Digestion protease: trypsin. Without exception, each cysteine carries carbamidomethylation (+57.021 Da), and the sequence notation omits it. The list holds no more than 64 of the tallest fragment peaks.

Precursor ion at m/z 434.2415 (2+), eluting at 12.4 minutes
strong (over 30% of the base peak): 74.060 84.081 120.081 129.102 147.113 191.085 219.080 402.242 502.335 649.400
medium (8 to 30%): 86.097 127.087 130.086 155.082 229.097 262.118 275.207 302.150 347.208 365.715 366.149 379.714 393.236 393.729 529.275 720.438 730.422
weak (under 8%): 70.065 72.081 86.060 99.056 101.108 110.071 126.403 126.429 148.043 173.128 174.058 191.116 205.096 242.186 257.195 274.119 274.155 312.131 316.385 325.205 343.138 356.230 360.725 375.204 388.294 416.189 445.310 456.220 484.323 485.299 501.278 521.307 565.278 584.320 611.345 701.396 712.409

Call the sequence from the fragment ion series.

At charge 2+, a precursor m/z of 434.2415 gives a neutral mass of 866.468 Da.

Starting from water plus a proton (19.018), the y series reads from the C-terminus:
y1 147.113: +128.095 = K
y2 275.207: +128.094 = K
y3 388.294: +113.087 = L/I
y4 445.310: +57.016 = G
y5 502.335: +57.025 = G
y6 649.400: +147.065 = F
y7 720.438: +71.038 = A
Going from the last y ion to the whole peptide (MH+): 147.04 = M(+15.99)

We read the b series from the N-terminus, starting from a proton (1.007):
b2 219.080: +218.073 = maybe A + M(+15.99), or M + S; order not shown
b3 366.149: +147.069 = F

Sequence matched: M[Oxidation]AFGGLKK (theoretical mass 866.468 Da). The masses do not tell L from I, so that choice is not read from the ladders.

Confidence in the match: secure
Assigned peaks: 84.081: immonium K-NH3 | 86.097: immonium L/I | 101.108: immonium K | 120.081: immonium F | 129.102: y1-H2O | 130.086: y1-NH3 | 147.113: y1 | 155.082: b2-CH4SO | 191.085: a2 | 205.096: int FG | 219.080: b2 | 242.186: int LK | 257.195: y2-H2O | 262.118: int FGG | 275.207: y2 | 302.150: b3-CH4SO | 325.205: y6^2+ | 356.230: int GGLK | 360.725: y7^2+ | 366.149: b3 | 375.204: int FGGL | 388.294: y3 | 402.242: precursor-CH4SO^2+ | 445.310: y4 | 502.335: y5 | 529.275: b6-CH4SO | 649.400: y6 | 720.438: y7